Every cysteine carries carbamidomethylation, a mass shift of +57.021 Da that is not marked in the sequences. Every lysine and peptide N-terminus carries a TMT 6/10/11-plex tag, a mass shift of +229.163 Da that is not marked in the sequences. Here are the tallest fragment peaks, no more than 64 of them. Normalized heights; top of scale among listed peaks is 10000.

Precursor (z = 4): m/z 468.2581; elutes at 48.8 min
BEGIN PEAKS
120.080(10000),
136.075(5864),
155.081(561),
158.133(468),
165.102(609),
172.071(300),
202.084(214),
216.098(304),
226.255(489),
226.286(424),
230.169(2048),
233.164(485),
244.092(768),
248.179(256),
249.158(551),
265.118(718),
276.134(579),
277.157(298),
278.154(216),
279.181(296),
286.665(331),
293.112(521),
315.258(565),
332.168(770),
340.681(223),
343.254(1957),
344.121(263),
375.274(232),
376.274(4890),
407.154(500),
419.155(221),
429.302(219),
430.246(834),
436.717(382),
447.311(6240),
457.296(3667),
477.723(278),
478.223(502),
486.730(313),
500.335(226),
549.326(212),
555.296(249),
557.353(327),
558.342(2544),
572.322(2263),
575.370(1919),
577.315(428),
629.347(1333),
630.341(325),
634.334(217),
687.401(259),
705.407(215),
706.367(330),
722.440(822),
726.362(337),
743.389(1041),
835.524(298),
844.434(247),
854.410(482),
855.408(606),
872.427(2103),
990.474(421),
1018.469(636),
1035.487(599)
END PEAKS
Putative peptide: LNDGNEYLFQAK
Assignment confidence: 99%
Molecular formula: C79[13C]8H134N18[15N]2O25 | Calculated monoisotopic mass: 1869.0038 Da | Precursor error: -0.3 ppm | Intensity explained: 82% | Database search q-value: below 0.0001 | Source protein: Spectrin beta chain, non-erythrocytic 1 (SPTBN1, Q01082) | Residues: 2279-2290 | Order not fixed by the main ion series: none
Matched peaks:
BEGIN PEAKS
120.080(10000) (immonium F),
136.075(5864) (immonium Y),
155.081(561) (?),
158.133(468) (?),
165.102(609) (?),
172.071(300) (int. GN),
202.084(214) (?),
216.098(304) (int. NE-CO),
226.255(489) (?),
226.286(424) (?),
230.169(2048) (whole tag),
233.164(485) (?),
244.092(768) (int. NE),
248.179(256) (?),
249.158(551) (?),
265.118(718) (int. EY-CO),
276.134(579) (int. FQ),
277.157(298) (?),
278.154(216) (?),
279.181(296) (?),
286.665(331) (?),
293.112(521) (int. EY),
315.258(565) (a1),
332.168(770) (?),
340.681(223) (?),
343.254(1957) (b1),
344.121(263) (?),
375.274(232) (?),
376.274(4890) (y1),
407.154(500) (int. NEY),
419.155(221) (?),
429.302(219) (a2),
430.246(834) (?),
436.717(382) (?),
447.311(6240) (y2),
457.296(3667) (b2),
477.723(278) (?),
478.223(502) (?),
486.730(313) (?),
500.335(226) (?),
549.326(212) (?),
555.296(249) (b3-NH3),
557.353(327) (?),
558.342(2544) (y3-NH3),
572.322(2263) (b3),
575.370(1919) (y3),
577.315(428) (?),
629.347(1333) (b4),
630.341(325) (?),
634.334(217) (?),
687.401(259) (?),
705.407(215) (y4-NH3),
706.367(330) (?),
722.440(822) (y4),
726.362(337) (b5-NH3),
743.389(1041) (b5),
835.524(298) (y5),
844.434(247) (a6),
854.410(482) (b6-H2O),
855.408(606) (b6-NH3),
872.427(2103) (b6),
990.474(421) (?),
1018.469(636) (b7-NH3),
1035.487(599) (b7)
END PEAKS

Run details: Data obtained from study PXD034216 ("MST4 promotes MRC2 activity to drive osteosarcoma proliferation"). The sample derives from Homo sapiens. Conditions of this sample: strain: SaOS-2; material: osteosarcoma cells; tmt mix: MST4 overexpression and empty vector control, three replicates each. The digest was prepared with trypsin. The mass spectrometer used was Orbitrap Fusion, with HCD as the fragmentation method.